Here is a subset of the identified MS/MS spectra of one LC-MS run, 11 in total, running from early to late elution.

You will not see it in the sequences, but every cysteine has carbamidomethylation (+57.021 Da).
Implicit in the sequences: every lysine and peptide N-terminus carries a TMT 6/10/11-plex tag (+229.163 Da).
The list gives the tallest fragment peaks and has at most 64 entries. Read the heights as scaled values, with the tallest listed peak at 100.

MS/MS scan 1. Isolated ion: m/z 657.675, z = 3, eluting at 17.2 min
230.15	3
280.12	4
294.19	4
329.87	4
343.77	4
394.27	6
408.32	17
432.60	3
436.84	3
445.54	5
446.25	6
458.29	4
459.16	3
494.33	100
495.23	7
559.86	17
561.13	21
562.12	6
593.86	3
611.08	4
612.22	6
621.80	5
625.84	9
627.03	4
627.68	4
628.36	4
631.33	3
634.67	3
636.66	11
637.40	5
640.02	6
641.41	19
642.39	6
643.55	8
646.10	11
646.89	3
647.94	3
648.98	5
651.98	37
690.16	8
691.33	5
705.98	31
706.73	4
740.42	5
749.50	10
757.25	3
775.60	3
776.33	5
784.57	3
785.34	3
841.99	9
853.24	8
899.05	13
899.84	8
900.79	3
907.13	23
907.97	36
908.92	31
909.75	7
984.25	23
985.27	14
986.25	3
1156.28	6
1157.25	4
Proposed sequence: KVEGDMYESANNR
Conf.: 99%
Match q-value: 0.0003
Protein's organism: Homo sapiens
Matched peaks: b5++ 494.33 | parent-H2O+++ 651.98 | b8++ 705.98 | y8 984.25 | y5 561.13 | b7++ 641.41 | b6++ 559.86 | b3++ 408.32 | y8 M+1 985.27 | b12++ 899.05 | b9++ 749.50 | b11++ 841.99 | y7 853.24 | y6 690.16 | y10 1156.28 | y5 M+1 562.12 | y10 M+1 1157.25

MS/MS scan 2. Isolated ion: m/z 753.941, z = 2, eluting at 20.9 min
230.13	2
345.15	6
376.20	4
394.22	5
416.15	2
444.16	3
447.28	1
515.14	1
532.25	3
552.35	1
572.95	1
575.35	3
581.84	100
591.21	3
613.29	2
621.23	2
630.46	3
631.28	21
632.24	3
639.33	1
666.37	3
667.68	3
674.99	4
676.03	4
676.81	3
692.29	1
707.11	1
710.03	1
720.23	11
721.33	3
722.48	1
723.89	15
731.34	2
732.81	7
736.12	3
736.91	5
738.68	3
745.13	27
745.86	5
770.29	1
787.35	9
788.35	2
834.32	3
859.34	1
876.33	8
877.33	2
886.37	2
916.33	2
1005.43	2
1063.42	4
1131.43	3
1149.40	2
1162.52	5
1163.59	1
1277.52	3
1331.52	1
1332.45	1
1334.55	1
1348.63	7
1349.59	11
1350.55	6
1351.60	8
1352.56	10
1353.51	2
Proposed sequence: DVFERPSAK
Conf.: 99%
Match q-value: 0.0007
Protein's organism: Homo sapiens
Matched peaks: y8++ 581.84 | parent-H2O++ 745.13 | y4 631.28 | b4 720.23 | y5 787.35 | b5 876.33 | b1 345.15 | y5++ 394.22 | y8 1162.52 | y7 1063.42 | y1 376.20 | b3 591.21 | b8 1131.43 | b2 444.16 | b4 M+1 721.33 | y7++ 532.25 | y4 M+1 632.24 | a2 416.15 | b5 M+1 877.33 | y5 M+1 788.35 | y8 M+1 1163.59

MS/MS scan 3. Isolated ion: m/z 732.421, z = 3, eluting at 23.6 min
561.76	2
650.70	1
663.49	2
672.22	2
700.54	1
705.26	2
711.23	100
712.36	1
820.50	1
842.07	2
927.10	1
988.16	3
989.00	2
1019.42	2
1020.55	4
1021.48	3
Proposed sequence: IVNPKGEEKPSM(+15.99)Y
Conf.: 90%
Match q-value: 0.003
Protein's organism: Homo sapiens
Matched peaks: b8++ 663.49 | b9+++ 561.76

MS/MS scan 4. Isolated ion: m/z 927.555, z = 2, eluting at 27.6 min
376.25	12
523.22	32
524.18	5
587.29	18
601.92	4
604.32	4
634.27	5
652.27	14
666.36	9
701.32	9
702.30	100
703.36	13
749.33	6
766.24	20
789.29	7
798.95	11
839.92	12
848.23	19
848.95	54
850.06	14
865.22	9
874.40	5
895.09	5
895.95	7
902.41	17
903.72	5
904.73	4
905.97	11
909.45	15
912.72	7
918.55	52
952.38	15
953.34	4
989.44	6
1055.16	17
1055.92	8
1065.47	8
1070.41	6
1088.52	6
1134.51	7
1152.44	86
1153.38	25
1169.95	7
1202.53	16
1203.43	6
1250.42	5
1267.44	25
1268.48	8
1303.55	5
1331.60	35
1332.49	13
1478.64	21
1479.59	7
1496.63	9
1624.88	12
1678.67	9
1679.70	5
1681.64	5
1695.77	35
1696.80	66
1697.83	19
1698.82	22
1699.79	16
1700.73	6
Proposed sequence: KDSLSVNEFK
Conf.: 99%
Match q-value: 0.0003
Protein's organism: Homo sapiens
Matched peaks: b2 702.30 | y8 1152.44 | parent-H2O++ 918.55 | b8 1331.60 | y2 523.22 | y9 1267.44 | y8 M+1 1153.38 | b9 1478.64 | y4 766.24 | y5-NH3 848.23 | b1 587.29 | b4 902.41 | b7 1202.53 | y6 952.38 | y3 652.27 | b8 M+1 1332.49 | b2 M+1 703.36 | y1 376.25 | b8++ 666.36 | y5 865.22 | y7 1065.47 | y9 M+1 1268.48 | b3 789.29 | y8-H2O 1134.51 | b9 M+1 1479.59 | b5 989.44 | b7 M+1 1203.43 | y4-NH3 749.33 | b6 1088.52 | b6-H2O 1070.41 | y2 M+1 524.18 | a8 1303.55 | a4 874.40 | y9-NH3 1250.42 | y6 M+1 953.34

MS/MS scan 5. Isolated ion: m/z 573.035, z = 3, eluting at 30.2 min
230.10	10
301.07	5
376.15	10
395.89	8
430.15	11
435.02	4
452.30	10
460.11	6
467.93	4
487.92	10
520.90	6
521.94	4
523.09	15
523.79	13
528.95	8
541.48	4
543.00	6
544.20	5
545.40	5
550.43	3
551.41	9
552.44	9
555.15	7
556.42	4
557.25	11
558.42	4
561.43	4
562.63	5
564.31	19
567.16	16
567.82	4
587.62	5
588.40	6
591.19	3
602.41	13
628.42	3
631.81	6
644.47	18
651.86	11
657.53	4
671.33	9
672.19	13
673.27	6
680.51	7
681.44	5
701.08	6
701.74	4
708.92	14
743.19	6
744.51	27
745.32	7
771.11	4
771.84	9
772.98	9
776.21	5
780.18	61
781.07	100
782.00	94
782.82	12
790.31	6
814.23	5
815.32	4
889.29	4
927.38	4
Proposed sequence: AELEAALGKK
Conf.: 99%
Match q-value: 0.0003
Protein's organism: Homo sapiens
Matched peaks: y8++ 644.47 | parent-H2O+++ 567.16 | y6++ 523.09 | y9++ 708.92 | b4 672.19 | b2 430.15 | y5++ 487.92 | y4++ 452.30 | y1 376.15 | b9++ 671.33 | y3 790.31 | b4 M+1 673.27 | b5 743.19 | b6 814.23 | b1 301.07 | b7 927.38

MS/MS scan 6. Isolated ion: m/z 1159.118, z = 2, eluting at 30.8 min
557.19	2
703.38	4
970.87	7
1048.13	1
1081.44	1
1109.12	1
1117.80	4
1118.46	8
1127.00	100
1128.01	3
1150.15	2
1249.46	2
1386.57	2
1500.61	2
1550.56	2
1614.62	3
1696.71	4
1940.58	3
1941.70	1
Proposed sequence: M(+15.99)PFPVNHGASSEDTLLK
Conf.: 90%
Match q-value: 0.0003
Protein's organism: Homo sapiens
Matched peaks: y16++ 970.87 | y4 703.38 | y14 1696.71 | b13 1614.62 | y10 1249.46 | y12 1500.61 | parent-H2O++ 1150.15 | y11 1386.57

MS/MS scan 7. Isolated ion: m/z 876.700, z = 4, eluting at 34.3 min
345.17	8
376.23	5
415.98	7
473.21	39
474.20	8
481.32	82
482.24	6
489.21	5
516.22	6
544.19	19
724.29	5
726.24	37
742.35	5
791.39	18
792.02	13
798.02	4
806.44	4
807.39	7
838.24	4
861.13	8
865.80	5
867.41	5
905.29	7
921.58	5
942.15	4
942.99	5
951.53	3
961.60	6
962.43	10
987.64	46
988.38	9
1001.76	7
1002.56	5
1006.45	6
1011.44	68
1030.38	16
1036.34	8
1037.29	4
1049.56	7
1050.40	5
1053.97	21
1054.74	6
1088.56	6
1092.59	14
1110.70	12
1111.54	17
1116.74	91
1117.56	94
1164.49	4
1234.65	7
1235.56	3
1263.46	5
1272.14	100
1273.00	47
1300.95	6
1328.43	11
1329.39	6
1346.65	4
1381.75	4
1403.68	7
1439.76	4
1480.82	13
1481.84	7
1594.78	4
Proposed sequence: DAGAPTYMYEFQYRPSFSSDMKPK
Conf.: 99%
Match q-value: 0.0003
Protein's organism: Homo sapiens
Matched peaks: b20++ 1272.14 | y4++ 481.32 | y21+++ or b22+++ 1011.44 | y20+++ 987.64 | y2 or b3 473.21 | y14+++ 726.24 | b16++ or y23+++ 1053.97 | b4 544.19 | y10++ 791.39 | y22+++ 1030.38 | y20++ 1480.82 | b10 1328.43 | b14++ 962.43 | b1 345.17 | b8 1036.34 | b7 905.29 | y16++ 1234.65 | y14++ 1088.56 | y4 961.60 | a4 516.22 | b10 M+1 1329.39 | y1 376.23 | b6 742.35 | b6-H2O 724.29 | y18++ 1381.75 | b8 M+1 1037.29

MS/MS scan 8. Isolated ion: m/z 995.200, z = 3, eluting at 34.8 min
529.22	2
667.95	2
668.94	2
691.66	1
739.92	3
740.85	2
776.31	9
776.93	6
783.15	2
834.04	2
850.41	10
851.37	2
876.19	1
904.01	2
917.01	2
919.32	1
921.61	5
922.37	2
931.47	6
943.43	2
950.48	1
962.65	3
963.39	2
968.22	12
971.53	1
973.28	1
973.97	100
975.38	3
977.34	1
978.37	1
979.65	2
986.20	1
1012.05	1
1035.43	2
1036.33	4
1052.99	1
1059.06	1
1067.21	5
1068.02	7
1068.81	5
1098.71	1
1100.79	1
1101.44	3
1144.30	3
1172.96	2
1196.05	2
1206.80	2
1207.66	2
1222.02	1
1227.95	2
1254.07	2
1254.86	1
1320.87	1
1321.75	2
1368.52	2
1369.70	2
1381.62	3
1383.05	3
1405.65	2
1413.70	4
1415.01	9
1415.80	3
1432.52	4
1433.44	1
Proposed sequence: LGEM(+15.99)WNNLNDSEKQPYITK
Conf.: 90%
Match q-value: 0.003
Protein's organism: Homo sapiens
Matched peaks: y5 850.41 | y9++ 776.31 | b10 1432.52 | b17++ 1254.07 | y10++ 834.04 | y5 M+1 851.37 | b10 M+1 1433.44

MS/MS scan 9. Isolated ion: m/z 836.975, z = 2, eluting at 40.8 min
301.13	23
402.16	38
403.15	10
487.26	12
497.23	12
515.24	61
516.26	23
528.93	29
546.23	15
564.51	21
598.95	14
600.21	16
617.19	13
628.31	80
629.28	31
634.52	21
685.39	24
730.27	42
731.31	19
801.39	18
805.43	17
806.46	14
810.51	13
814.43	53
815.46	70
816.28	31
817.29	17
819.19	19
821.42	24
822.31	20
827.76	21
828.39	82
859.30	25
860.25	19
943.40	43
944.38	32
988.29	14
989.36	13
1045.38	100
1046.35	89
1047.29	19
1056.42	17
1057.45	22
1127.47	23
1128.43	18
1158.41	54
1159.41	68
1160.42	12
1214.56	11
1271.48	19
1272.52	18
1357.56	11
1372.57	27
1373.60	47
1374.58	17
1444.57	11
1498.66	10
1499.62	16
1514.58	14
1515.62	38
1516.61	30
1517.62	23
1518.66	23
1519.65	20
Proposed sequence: ATLLGEELASAAAAR
Conf.: 99%
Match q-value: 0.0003
Protein's organism: Homo sapiens
Matched peaks: y11 1045.38 | b4 628.31 | b3 515.24 | y12 1158.41 | b6 814.43 | b7 943.40 | y8 730.27 | b2 402.16 | b7 M+1 944.38 | b4 M+1 629.28 | y14 1372.57 | y9 859.30 | b5 685.39 | b1 301.13 | b3 M+1 516.26 | b9 1127.47 | parent-H2O++ 827.76 | y8 M+1 731.31 | y13 1271.48 | b9 M+1 1128.43 | y13 M+1 1272.52 | b8 1056.42 | y7-NH3 or a4 600.21 | y6 546.23 | y10 988.29 | y7 617.19 | a3 487.26 | b3-H2O 497.23 | b10 1214.56 | b2 M+1 403.15 | b14 1498.66

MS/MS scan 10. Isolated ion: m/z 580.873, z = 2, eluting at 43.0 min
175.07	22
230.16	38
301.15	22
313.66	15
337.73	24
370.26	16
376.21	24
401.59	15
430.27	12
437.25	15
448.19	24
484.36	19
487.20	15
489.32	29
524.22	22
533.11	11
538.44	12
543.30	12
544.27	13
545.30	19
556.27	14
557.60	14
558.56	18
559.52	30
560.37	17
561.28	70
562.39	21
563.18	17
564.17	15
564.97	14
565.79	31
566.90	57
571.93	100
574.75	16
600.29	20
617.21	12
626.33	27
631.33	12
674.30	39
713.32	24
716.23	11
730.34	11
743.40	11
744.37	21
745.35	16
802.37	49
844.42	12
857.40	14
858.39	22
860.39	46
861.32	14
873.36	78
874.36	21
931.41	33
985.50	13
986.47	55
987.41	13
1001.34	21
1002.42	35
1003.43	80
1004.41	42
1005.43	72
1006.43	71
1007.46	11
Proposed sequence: AFLLQALR
Conf.: 99%
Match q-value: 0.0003
Protein's organism: Homo sapiens
Matched peaks: parent-H2O++ 571.93 | b6 873.36 | b3 561.28 | b7 986.47 | b5 802.37 | y7 860.39 | b4 674.30 | b2 448.19 | y6 713.32 | b1 301.15 | y1 175.07 | b3 M+1 562.39 | b6 M+1 874.36 | y5 600.29 | y4 487.20 | y7 M+1 861.32 | b7 M+1 987.41 | b3-H2O 543.30

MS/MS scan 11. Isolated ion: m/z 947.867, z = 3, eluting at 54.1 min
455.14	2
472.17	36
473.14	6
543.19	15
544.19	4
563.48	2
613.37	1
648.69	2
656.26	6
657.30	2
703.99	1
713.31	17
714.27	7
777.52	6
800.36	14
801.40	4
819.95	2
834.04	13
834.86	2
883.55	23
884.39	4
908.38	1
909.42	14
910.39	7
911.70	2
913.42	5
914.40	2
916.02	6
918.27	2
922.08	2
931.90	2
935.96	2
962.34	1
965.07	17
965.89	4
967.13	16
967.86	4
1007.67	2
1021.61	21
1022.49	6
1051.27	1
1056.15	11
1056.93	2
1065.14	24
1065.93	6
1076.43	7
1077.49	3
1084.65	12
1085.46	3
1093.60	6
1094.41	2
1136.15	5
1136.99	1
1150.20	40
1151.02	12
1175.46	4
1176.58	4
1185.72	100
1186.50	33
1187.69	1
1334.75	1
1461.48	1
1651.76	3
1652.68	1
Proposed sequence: TAHISGLPPSTDFIVYLSGLAPSIR
Conf.: 99%
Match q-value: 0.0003
Protein's organism: Homo sapiens
Matched peaks: b21++ 1185.72 | b20++ 1150.20 | y4 472.17 | b18++ 1065.14 | b15++ 883.55 | b17++ 1021.61 | y7 713.31 | b16++ 965.07 | y18++ 967.13 | y5 543.19 | b7 909.42 | y8 800.36 | b14++ 834.04 | b19-H2O++ 1084.65 | b18-H2O++ 1056.15 | y7 M+1 714.27 | b7 M+1 910.39 | y10 1076.43 | b13++ 777.52 | b19++ 1093.60 | y4 M+1 473.14 | y6 656.26 | y9 913.42 | y5 M+1 544.19 | y11 1175.46 | y8 M+1 801.40 | y15 1651.76 | y10 M+1 1077.49 | y9 M+1 914.40 | y6 M+1 657.30 | y15 M+1 1652.68

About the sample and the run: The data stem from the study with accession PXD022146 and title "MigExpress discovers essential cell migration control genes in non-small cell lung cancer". The sample is from Homo sapiens. Proteomes of 54 non-small cell lung cancer cell lines, classed by measured migration speed, were profiled to find genes whose expression differs between fast- and slow-migrating cells. Cell lines were multiplexed with TMT10plex together with a pooled reference, and each plex was fractionated before LC-MS. Conditions of this sample: material: cultured cells (cell lysate); medium: RPMI with 10% FBS. Protein cleavage by trypsin. Measured on Orbitrap Fusion Lumos (CID). MS2 resolution: low (0.5 m/z tolerance).